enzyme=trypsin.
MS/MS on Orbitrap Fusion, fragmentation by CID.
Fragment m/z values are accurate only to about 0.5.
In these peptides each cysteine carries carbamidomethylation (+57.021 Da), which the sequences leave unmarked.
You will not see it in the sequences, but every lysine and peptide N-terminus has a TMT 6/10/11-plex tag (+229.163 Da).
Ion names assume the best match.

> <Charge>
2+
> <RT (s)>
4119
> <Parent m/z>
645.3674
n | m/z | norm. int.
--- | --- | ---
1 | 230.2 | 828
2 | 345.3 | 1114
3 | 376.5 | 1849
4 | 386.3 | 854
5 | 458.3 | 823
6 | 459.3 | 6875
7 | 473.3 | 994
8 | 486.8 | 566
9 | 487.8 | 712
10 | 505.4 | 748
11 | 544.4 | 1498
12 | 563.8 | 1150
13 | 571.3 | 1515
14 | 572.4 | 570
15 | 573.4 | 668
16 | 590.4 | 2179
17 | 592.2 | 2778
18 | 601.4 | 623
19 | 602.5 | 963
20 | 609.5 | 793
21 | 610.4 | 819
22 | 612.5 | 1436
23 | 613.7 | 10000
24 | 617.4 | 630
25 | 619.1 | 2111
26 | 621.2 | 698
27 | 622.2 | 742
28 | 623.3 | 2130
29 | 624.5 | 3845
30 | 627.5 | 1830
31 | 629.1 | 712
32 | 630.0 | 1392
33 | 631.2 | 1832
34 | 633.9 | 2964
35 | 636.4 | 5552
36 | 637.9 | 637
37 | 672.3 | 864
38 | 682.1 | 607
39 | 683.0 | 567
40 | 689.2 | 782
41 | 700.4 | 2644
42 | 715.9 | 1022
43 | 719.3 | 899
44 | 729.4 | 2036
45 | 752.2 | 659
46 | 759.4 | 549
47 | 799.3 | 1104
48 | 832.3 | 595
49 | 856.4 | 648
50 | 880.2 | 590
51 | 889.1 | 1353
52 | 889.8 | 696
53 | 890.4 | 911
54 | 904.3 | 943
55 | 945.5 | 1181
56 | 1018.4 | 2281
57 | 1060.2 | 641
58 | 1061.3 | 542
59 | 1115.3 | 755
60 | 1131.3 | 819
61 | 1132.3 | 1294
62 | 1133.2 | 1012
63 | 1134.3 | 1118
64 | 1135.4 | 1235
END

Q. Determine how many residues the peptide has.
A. A total of 10 residues.

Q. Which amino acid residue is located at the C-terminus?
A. R, arginine.

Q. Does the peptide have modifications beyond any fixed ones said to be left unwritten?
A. No modification to report.

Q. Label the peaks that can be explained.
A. 636.4: precursor-H2O++; 700.4: b4; 590.4: y6; 571.3: b3; 945.5: y9; 345.3: b1; 799.3: b5; 473.3: y9++ or y5-H2O; 719.3: y7; 672.3: a4; 458.3: b2; 573.4: y6-NH3; 856.4: b6; 832.3: y8

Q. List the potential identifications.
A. DLLEVGTASR
Reliability: confident, 99%

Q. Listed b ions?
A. b1, b2, b3, b4, b5 and b6.

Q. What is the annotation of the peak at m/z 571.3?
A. The ion at m/z 571.3 is b3, corresponding to the first 3 residues (DLL), charge 1+.

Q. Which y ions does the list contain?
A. y6, y7, y8 and y9.